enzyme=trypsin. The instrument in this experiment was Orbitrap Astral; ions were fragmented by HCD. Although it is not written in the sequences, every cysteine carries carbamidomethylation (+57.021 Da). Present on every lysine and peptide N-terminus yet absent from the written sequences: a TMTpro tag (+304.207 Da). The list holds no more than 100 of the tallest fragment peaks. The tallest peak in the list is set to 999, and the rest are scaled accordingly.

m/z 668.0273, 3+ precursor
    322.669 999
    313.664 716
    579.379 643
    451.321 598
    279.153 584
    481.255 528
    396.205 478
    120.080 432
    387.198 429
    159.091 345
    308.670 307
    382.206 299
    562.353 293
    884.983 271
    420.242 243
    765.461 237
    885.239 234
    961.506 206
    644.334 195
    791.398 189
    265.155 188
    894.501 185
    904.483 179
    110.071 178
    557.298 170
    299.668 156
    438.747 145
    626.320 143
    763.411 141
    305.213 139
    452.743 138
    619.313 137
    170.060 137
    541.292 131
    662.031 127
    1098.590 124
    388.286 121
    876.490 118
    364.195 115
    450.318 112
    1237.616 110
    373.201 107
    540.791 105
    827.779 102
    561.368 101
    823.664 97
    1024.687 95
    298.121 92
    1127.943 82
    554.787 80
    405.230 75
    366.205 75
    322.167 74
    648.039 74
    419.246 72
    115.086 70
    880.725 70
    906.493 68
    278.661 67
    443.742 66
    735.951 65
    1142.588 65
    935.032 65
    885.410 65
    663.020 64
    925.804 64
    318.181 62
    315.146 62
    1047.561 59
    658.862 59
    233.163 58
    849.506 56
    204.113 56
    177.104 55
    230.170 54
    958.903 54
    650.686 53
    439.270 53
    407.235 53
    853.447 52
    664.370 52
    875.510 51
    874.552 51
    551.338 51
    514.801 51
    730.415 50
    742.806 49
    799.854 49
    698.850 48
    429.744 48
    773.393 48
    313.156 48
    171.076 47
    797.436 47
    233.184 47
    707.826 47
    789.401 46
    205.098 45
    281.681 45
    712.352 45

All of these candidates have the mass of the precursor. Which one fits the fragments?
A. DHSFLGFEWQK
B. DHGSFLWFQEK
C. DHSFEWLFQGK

Answer A: DHSFLGFEWQK. For the b and y ions, the match counts are 20 for A, 6 for B and 8 for C.

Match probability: 99%
Labelled peaks: 322.669: b3++ | 313.664: b3-H2O++ | 579.379: y2 | 451.321: y1 | 279.153: b2++ | 481.255: b6++ | 396.205: b4++ | 120.080: imm(F) | 387.198: b4-H2O++ | 159.091: imm(W) | 562.353: y2-NH3 | 420.242: b1 | 765.461: y3 | 961.506: b6 | 644.334: b3 | 791.398: b4 | 894.501: y4 | 904.483: b5 | 110.071: imm(H) | 557.298: b2 | 438.747: y4-H2O++ | 626.320: b3-H2O | 305.213: whole tag | 452.743: b5++ | 619.313: b8++ | 541.292: y6-NH3++ | 662.031: prec-H2O+++ | 1098.590: y6 | 876.490: y4-H2O | 1237.616: b8 | 540.791: y6-H2O++ | 561.368: y2-H2O | 554.787: b7++ | 443.742: b5-H2O++ | 318.181: int(FLG) | 315.146: int(WQ) | 177.104: int(GF-CO) | 773.393: b4-H2O | 205.098: int(GF) | 281.681: y2-NH3++ | 712.352: b9++